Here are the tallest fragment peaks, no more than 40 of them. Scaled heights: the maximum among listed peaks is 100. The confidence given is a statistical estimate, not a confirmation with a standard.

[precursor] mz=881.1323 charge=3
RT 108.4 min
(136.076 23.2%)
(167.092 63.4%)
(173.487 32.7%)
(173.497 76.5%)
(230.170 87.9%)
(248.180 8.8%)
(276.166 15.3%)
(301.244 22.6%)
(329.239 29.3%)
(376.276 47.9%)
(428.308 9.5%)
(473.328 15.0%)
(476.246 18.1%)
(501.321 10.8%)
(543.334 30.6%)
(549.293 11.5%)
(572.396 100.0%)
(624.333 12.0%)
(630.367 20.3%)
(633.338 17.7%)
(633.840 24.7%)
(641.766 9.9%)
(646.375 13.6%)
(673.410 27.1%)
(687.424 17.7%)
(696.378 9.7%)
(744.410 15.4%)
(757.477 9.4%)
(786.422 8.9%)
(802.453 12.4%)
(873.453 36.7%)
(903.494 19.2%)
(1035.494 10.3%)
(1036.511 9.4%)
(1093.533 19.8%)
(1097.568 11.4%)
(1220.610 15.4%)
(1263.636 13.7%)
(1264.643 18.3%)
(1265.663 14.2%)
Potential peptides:
1) (+229.16)-VTAENEYGIGLPAH(+57.02)TDDPVK(+229.16)	fairly high
PTMs: a TMT 6/10/11-plex tag on the N-terminus, carbamidomethylation on H14 and a TMT 6/10/11-plex tag on K20; Elemental formula: C111[13C]8H187N27[15N]2O38; Precursor error: -1.9 ppm; Bond coverage: 15 of 19; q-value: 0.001; Observed mass: 2640.375 Da; Stretches of unproven order: T2-A3, I9-G10, P12-A13, P18-V19
Identified fragments: {"572.396": "y(3)", "230.170": "cleaved tag", "376.276": "y(1)", "873.453": "b(6)", "329.239": "b(1)", "633.840": "y(9)++ M+1", "136.076": "Imm-Y", "301.244": "a(1)", "630.367": "b(4)", "1093.533": "b(8)", "903.494": "y(6)", "1264.643": "b(10) M+1", "633.338": "y(9)++", "687.424": "y(4)", "744.410": "b(5)", "473.328": "a(3)", "1265.663": "y(9)", "1263.636": "b(10)", "802.453": "y(5)", "624.333": "y(9)-H2O++", "549.293": "y(7)++", "1097.568": "y(7)", "501.321": "b(3)", "1035.494": "b(17)++", "1036.511": "b(7)"}

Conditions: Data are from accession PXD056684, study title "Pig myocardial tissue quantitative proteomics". The specimen is from Sus scrofa domesticus. Sample conditions: strain: Large White; material: myocardial tissue. The protease here was trypsin. MS2 spectra: HCD, acquired on Orbitrap Fusion.